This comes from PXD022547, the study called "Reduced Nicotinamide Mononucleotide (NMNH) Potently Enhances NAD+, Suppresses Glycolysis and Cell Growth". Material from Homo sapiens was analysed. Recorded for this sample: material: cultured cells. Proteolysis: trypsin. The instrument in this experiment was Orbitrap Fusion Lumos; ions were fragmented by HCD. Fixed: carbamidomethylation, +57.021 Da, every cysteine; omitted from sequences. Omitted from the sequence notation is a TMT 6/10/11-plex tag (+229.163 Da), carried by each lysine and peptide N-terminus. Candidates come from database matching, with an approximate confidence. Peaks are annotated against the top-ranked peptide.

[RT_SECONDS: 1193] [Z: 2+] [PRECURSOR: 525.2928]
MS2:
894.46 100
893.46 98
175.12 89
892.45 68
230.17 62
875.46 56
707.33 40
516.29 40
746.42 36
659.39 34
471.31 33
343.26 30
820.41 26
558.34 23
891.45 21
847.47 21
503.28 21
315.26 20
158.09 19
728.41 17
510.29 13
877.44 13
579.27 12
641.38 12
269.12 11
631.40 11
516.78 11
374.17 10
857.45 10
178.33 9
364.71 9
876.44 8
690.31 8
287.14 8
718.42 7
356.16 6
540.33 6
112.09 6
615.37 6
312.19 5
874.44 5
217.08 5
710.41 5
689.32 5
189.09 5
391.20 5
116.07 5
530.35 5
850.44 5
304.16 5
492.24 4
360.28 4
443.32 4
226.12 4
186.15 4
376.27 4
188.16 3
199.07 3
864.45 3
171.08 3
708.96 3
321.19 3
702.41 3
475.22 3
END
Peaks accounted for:
175.12,y1+ +R
304.16,y2+ +E
391.20,y3+ +S
492.24,y4+ +T
579.27,y5+ +S
707.33,y6+ +Q
343.26,b1+ +L
471.31,b2+ +Q
558.34,b3+ +S
659.39,b4+ +T
746.42,b5+ +S
875.46,b6+ +E
158.09,y1-NH3+
287.14,y2-NH3+
374.17,y3-NH3+
475.22,y4-NH3+
689.32,y6-H2O+
690.31,y6-NH3+
540.33,b3-H2O+
641.38,b4-H2O+
728.41,b5-H2O+
857.45,b6-H2O+
315.26,a1+
443.32,a2+
530.35,a3+
631.40,a4+
847.47,a6+
516.29,precursor-H2O++
516.78,precursor-NH3++
171.08,int(ST-H2O)
189.09,int(ST)
199.07,int(SE-H2O)
217.08,int(SE)
112.09,R-NH3 immonium
230.17,cleaved tag
Best candidate: LQSTSER (confidence 0.99)
Modified residues: only the fixed ones
Molecular formula: C40[13C]4H77N12[15N]O16
Explained intensity: 58%
Cleavages seen: 6 of 6
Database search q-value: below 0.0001
Source protein: ATP-dependent zinc metalloprotease YME1L1 (YME1L1, Q96TA2)
Neutral mass: 1048.571 Da